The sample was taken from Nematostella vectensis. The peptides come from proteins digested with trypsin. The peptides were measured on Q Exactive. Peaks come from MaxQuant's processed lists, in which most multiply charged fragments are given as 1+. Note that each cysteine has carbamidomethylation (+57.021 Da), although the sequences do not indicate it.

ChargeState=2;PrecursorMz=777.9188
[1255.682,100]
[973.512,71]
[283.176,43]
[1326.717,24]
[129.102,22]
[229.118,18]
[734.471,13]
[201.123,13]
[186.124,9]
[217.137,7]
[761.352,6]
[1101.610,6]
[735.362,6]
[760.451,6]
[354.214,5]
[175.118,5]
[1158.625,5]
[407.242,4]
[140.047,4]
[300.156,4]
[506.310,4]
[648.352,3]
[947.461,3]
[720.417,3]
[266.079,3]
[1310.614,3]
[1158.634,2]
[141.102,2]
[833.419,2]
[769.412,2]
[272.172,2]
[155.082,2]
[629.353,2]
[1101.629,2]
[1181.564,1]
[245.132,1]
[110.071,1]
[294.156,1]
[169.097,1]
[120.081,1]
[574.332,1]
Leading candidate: DIAPGKPVECVITR
Confidence: 99%
Close rivals: n/a
Modified residues: only the fixed ones
Elemental formula: C67H115N19O21S
Mass error: -0.3 ppm
Explained intensity: 76%
Backbone bonds with an ion: 8 of 13
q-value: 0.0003
Protein match: aconitate hydratase (NEMVEDRAFT_v1g179073, A7RKR4)
Measured neutral mass: 1553.823 Da
Order not shown by the fragments: P7-E9, C10-T13
Annotation: 141.102: internal AP-CO, 155.082: internal PG, 169.097: internal AP, 175.118: y1, 186.124: internal GK, 201.123: a2, 229.118: b2, 283.176: internal PGK, 300.156: b3, 354.214: internal APGK, 648.352: y5, 720.417: y13++, 769.412: parent-NH3++, 973.512: y8, 1101.610: y9, 1158.634: y10, 1255.682: y11, 1326.717: y12